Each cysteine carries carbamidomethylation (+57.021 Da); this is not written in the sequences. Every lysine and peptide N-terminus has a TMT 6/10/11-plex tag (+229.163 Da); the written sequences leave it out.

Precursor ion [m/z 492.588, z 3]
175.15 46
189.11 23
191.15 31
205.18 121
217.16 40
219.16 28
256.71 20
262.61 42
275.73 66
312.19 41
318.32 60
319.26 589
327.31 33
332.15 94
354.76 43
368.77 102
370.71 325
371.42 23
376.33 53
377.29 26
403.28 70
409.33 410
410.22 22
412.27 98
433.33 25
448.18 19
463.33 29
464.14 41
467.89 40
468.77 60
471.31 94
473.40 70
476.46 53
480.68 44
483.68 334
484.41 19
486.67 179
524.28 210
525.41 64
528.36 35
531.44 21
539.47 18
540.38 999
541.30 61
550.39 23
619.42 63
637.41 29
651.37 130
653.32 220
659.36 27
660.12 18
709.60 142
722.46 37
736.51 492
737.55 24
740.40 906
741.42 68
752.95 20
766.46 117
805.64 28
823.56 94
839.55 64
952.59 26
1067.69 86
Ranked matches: {"FYPVSEDPHR": "very high, 99%"}
Mods: only the fixed ones; Molecular formula: C65[13C]4H99N16[15N]O19; Calculated mass: 1474.7408 Da; Matched intensity: 74%; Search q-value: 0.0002; Source protein: Histone-lysine N-methyltransferase 2D (KMT2D, O14686); Position in protein: 2906-2915; Species: Homo sapiens; Precursor neutral mass: 1474.742 Da; Order not shown by the fragments: none
Labelled peaks:
175.15 46 y1
189.11 23 unknown
191.15 31 unknown
205.18 121 y3 2+
217.16 40 unknown
219.16 28 unknown
256.71 20 unknown
262.61 42 unknown
275.73 66 unknown
312.19 41 y2
318.32 60 unknown
319.26 589 b3 2+
327.31 33 y5 2+
332.15 94 unknown
354.76 43 unknown
368.77 102 b4 2+
370.71 325 y6 2+
371.42 23 unknown
376.33 53 unknown
377.29 26 unknown
403.28 70 b5-H2O 2+
409.33 410 y3
410.22 22 y3 M+1
412.27 98 b5 2+
433.33 25 unknown
448.18 19 unknown
463.33 29 unknown
464.14 41 unknown
467.89 40 unknown
468.77 60 y8 2+
471.31 94 unknown
473.40 70 unknown
476.46 53 unknown
480.68 44 unknown
483.68 334 unknown
484.41 19 unknown
486.67 179 precursor-H2O 3+
524.28 210 y4
525.41 64 unknown
528.36 35 unknown
531.44 21 unknown
539.47 18 unknown
540.38 999 b2
541.30 61 unknown
550.39 23 y9 2+
619.42 63 b3-H2O
637.41 29 b3
651.37 130 b9 2+
653.32 220 y5
659.36 27 unknown
660.12 18 unknown
709.60 142 unknown
722.46 37 unknown
736.51 492 b4
737.55 24 b4 M+1
740.40 906 y6
741.42 68 y6 M+1
752.95 20 unknown
766.46 117 unknown
805.64 28 unknown
823.56 94 b5
839.55 64 y7
952.59 26 b6
1067.69 86 b7

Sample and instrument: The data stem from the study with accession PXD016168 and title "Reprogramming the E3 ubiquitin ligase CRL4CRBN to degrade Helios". This sample is of Homo sapiens origin. Experimental condition: run type: fraction series; strain: Jurkat; material: cells; health: T-cell acute lymphoblastic leukemia cell line; time: 4 hours; tmt channels: vehicle (DMSO) x3, ALV1 1 µM, ALV2 1 µM; fraction: 18. Digestion protease: trypsin. Instrument: Orbitrap Fusion Lumos; fragmentation: CID. The fragment scans are low resolution (about ±0.5 m/z).